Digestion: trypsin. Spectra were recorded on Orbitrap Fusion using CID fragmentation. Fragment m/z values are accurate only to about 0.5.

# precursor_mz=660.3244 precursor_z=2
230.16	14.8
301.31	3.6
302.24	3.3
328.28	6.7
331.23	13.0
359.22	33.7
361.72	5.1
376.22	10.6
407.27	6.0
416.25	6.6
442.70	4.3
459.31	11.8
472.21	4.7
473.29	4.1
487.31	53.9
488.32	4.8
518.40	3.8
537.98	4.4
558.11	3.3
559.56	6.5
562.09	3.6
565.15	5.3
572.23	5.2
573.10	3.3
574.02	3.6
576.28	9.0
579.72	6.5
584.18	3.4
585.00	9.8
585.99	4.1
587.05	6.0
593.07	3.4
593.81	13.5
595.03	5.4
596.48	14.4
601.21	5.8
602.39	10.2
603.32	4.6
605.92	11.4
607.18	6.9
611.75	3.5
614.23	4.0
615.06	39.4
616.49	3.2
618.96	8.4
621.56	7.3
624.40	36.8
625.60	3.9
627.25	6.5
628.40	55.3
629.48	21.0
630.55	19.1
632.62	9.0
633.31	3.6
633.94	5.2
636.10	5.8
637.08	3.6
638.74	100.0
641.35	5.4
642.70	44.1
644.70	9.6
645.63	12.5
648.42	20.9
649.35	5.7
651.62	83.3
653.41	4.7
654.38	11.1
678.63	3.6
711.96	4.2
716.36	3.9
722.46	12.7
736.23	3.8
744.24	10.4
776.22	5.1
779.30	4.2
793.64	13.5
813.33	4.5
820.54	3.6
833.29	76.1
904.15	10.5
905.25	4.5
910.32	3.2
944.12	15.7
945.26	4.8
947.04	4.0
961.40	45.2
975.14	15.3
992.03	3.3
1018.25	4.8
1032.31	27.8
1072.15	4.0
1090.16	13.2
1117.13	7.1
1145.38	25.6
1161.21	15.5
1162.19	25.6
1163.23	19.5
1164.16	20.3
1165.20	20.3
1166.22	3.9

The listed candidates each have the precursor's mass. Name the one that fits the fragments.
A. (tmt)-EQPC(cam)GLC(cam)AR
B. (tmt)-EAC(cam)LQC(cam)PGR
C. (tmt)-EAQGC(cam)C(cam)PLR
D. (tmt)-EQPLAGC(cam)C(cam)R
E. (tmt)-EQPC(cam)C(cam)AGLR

Option: E; peptide: (tmt)-EQPC(cam)C(cam)AGLR. b and y ions matched in the spectrum: 9 for A, 3 for B, 6 for C, 7 for D and 13 for E.

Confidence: 0.99
Fragment assignments: y4 (416.25), y5 +C(cam) (576.28), y6 +C(cam) (736.23), y7 +P (833.29), y8 +Q (961.40), b1 +(tmt)-E (359.22), b2 +Q (487.31), b3 +P (584.18), b4 +C(cam) (744.24), b5 +C(cam) (904.15), b7 +AG (1032.31), b8 +L (1145.38), a1 (331.23), a2 (459.31), prec-H2O^2 (651.62), b2 M+1 (488.32), b5 M+1 (905.25)